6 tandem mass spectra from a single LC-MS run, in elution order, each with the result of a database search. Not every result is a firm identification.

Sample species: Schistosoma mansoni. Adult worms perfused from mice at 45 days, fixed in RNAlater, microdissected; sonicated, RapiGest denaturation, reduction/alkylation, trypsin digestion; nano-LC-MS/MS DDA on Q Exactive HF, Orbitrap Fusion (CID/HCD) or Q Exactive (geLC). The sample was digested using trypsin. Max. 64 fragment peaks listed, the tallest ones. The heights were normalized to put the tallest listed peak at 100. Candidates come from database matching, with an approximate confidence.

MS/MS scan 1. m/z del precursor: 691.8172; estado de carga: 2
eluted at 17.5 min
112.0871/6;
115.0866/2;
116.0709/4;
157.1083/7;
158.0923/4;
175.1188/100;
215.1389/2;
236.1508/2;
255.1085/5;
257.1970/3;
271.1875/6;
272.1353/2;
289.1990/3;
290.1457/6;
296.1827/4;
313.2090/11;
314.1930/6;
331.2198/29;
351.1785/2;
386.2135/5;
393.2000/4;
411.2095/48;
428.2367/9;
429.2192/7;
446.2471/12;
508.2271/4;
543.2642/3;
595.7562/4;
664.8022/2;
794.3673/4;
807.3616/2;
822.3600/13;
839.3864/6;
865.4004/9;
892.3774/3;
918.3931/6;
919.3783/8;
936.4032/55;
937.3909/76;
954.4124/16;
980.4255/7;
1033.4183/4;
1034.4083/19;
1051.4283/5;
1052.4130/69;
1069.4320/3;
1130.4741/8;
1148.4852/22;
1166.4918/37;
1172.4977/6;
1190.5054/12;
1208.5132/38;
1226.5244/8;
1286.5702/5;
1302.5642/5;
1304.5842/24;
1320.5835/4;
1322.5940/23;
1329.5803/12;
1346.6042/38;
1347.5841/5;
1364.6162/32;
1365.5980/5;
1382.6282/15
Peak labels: 175.1188: y1 +R, 331.2198: y2 +R, 446.2471: y3 +D, 822.3600: b7, 937.3909: b8 +D, 1052.4130: b9 +D, 1208.5132: b10 +R, 157.1083: y1-H2O, 158.0923: y1-NH3, 313.2090: y2-H2O, 314.1930: y2-NH3, 428.2367: y3-H2O, 429.2192: y3-NH3, 543.2642: y4-H2O, 919.3783: b8-H2O, 1034.4083: b9-H2O, 1190.5054: b10-H2O, 595.7562: b10-H2O 2+, 794.3673: a7, 1382.6282: precursor, 272.1353: internal DR, 112.0871: imm R-NH3
Sequence: ELQTQAEDDRR, carrying a sodium ion in place of a proton (+21.982 Da) at an undetermined site (25%)
Measured neutral mass: 1381.620 Da

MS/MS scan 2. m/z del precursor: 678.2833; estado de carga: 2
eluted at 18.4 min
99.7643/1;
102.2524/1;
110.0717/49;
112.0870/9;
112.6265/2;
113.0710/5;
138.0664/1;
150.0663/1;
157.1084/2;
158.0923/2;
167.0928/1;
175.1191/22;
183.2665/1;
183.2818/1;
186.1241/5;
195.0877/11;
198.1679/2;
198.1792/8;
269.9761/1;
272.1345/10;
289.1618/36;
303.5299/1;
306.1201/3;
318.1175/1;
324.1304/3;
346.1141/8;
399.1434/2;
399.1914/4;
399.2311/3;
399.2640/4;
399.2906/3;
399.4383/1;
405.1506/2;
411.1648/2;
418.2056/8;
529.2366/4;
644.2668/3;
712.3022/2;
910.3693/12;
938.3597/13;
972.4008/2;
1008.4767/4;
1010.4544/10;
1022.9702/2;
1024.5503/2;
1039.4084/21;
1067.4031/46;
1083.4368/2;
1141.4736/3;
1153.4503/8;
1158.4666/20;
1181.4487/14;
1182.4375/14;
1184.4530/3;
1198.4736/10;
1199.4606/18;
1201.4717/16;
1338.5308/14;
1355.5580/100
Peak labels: 175.1191: y1 +R, 289.1618: y2 +N, 418.2056: y3 +E, 195.0877: b2 +HG, 324.1304: b3 +E, 411.1648: b4 +S, 938.3597: b8, 1067.4031: b9 +E, 1181.4487: b10 +N, 157.1084: y1-H2O, 158.0923: y1-NH3, 272.1345: y2-NH3, 1201.4717: y10-NH3, 306.1201: b3-H2O, 167.0928: a2, 910.3693: a8, 1039.4084: a9, 1153.4503: a10, 1355.5580: precursor, 110.0717: imm H, 112.0870: imm R-NH3
Sequence: HGESVYNEENR and a sodium ion in place of a proton (+21.982 Da), position not fixed by the fragments (90%)
Measured neutral mass: 1354.552 Da

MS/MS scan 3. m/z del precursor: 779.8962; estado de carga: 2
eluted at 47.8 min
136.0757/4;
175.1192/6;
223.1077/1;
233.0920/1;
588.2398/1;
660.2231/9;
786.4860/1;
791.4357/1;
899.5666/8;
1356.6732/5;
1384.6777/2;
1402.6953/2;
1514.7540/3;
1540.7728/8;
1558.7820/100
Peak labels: 175.1192: y1 +R, 786.4860: y8, 899.5666: y9 +I, 660.2231: b6, 1384.6777: b14, 233.0920: b2-H2O, 223.1077: a2, 1356.6732: a14, 1558.7820: precursor, 136.0757: imm Y
Sequence: YSANSDIVVITAGAR, carrying a sodium ion in place of a proton (+21.982 Da) at an undetermined site (40%)
Measured neutral mass: 1557.778 Da

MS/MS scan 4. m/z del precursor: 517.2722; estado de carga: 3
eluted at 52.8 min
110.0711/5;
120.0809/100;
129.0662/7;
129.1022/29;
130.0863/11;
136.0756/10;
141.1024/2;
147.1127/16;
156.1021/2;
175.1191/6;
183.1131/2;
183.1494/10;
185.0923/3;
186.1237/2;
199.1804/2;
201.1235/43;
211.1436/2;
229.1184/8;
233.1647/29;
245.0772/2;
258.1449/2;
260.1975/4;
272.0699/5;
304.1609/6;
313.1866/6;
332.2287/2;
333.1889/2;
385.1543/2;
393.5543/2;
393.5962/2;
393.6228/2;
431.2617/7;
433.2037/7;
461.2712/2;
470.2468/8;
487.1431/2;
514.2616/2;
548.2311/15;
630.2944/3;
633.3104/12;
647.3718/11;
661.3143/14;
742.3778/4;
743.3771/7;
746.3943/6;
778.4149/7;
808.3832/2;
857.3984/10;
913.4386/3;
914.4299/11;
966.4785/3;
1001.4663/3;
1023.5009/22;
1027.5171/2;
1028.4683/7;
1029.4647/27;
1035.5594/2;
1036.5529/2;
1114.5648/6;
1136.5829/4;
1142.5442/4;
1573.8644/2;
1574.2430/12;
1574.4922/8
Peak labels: 175.1191: y1 +R, 333.1889: y3 +TG, 470.2468: y4 +H, 633.3104: y5 +Y, 746.3943: y6 +L, 966.4785: y8 +GY, 1023.5009: y9 +G, 1136.5829: y10 +L, 229.1184: b2 +DI, 201.1235: a2, 110.0711: imm H, 136.0756: imm Y
Sequence: DISPLGGYLYHTGR selected as M+1 (90%)
Intensity explained: 23% | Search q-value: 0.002 | Measured neutral mass: 1548.795 Da (M+1 peak) | Stretches of unproven order: D1-I2, S3-P4, G7-Y8, T12-G13

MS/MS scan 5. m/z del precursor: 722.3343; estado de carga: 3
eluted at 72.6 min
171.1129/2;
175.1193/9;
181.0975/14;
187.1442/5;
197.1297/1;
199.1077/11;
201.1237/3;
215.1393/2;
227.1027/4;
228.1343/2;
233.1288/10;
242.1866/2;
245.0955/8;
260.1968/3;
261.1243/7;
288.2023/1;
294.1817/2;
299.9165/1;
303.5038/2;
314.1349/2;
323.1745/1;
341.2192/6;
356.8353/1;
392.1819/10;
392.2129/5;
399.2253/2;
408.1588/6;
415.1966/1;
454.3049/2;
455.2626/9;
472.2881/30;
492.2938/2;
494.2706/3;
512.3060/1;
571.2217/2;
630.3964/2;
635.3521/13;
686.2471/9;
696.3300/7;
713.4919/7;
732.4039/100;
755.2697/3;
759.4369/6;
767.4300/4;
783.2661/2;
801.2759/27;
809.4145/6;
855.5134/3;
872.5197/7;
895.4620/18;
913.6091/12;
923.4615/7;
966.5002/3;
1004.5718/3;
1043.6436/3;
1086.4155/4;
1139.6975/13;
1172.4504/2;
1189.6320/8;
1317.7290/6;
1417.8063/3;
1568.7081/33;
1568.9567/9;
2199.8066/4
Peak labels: 175.1193: y1 +R, 288.2023: y2 +I, 472.2881: y4 +PS, 635.3521: y5 +Y, 732.4039: y6 +P, 895.4620: y7 +Y, 966.5002: y8 +A, 1086.4155: b9, 455.2626: y4-NH3, 228.1343: y4-NH3 2+, 408.1588: internal PM(+15.99)Y, 571.2217: internal PM(+15.99)YY, 686.2471: internal PM(+15.99)YYD, 801.2759: internal PM(+15.99)YYDD
Sequence: N(+0.98)GIPM(+15.99)YYDDLAYPYPSIR (90%)
Intensity explained: 47% | Measured neutral mass: 2163.981 Da | Stretches of unproven order: N1-D9, P15-S16

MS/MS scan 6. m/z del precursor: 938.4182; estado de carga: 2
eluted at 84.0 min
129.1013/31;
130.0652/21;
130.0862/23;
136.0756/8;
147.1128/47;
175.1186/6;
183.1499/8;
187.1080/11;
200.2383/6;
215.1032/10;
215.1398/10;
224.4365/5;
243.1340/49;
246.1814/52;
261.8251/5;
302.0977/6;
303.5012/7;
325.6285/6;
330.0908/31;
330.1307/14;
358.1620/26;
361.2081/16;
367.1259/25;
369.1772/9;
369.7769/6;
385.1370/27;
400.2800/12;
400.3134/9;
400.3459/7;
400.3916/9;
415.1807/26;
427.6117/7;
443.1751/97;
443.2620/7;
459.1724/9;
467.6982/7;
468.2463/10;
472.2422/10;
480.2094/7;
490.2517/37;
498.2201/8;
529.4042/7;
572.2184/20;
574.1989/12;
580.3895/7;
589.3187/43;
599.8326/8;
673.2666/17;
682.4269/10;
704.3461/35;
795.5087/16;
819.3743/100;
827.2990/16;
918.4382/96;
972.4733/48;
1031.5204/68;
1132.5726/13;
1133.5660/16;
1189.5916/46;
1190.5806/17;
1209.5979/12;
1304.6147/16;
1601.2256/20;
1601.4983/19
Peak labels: 147.1128: y1 +K, 246.1814: y2 +V, 361.2081: y3 +D, 490.2517: y4 +E, 589.3187: y5 +V, 704.3461: y6 +D, 819.3743: y7 +D, 918.4382: y8 +V, 1031.5204: y9 +L, 1132.5726: y10 +T, 1189.5916: y11 +G, 1304.6147: y12 +D, 330.0908: b2 +C(+39.99)W, 443.1751: b3 +L, 572.2184: b4 +E, 129.1013: y1-H2O, 130.0862: y1-NH3, 472.2422: y4-H2O, 827.2990: b7-H2O, 302.0977: a2, 415.1807: a3, 187.1080: internal VD-CO, 215.1032: internal VD, 215.1398: internal TL, 243.1340: internal LE, 330.1307: internal VDD, 358.1620: internal LED, 459.1724: internal DDVE, 1133.5660: y10 isotope
Sequence: C(+39.99)WLEDGTLVDDVEDVK (75%)
Measured neutral mass: 1874.822 Da